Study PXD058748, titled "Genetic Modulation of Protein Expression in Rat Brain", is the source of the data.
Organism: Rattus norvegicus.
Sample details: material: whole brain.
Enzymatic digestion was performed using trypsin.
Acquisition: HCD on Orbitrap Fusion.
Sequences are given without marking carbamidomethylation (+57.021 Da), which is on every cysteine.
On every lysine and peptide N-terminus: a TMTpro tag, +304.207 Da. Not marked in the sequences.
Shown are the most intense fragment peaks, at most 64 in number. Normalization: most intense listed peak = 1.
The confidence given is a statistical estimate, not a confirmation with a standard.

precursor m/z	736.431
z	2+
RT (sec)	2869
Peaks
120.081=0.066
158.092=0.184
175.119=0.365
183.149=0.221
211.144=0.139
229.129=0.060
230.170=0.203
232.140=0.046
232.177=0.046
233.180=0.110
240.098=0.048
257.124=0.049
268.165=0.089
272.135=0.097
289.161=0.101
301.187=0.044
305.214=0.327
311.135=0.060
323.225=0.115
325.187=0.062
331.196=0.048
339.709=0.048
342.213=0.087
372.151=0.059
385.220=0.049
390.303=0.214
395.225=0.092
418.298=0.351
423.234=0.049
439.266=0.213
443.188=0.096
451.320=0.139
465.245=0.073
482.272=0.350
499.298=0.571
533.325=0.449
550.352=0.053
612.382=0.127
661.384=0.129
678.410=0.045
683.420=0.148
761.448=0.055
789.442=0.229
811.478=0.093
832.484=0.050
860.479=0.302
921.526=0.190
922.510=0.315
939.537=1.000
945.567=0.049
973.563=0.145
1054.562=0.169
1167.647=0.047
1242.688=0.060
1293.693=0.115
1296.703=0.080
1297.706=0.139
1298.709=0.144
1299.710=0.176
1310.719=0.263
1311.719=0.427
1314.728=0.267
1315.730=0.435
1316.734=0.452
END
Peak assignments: 175.119 (y1) | 232.140 (y2) | 289.161 (y3) | 499.298 (y5) | 612.382 (y6) | 683.420 (y7) | 342.213 (y7^2+) | 811.478 (y8) | 939.537 (y9) | 1054.562 (y10) | 418.298 (b1) | 533.325 (b2) | 661.384 (b3) | 789.442 (b4) | 860.479 (b5) | 973.563 (b6) | 158.092 (y1-NH3) | 272.135 (y3-NH3) | 385.220 (y4-NH3) | 482.272 (y5-NH3) | 922.510 (y9-NH3) | 390.303 (a1) | 761.448 (a4) | 832.484 (a5) | 945.567 (a6) | 183.149 (int(LP-CO)) | 211.144 (int(LP)) | 229.129 (int(QQ-CO)) | 257.124 (int(QQ)) | 268.165 (int(PLG)) | 325.187 (int(PLGG)) | 372.151 (int(DQQ)) | 443.188 (int(DQQA)) | 305.214 (cleaved tag)
Hits:
1. LDQQALPLGGR	99%
Modified residues: only the fixed ones | Molecular formula: C58[13C]7H111N17[15N]2O19 | Matched intensity: 61% | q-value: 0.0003 | Protein match: RNA-binding protein 10 (Rbm10, P70501) | Residues: 176-186 | Taxon: Rattus norvegicus | Residues whose order the peaks leave open: P7-L8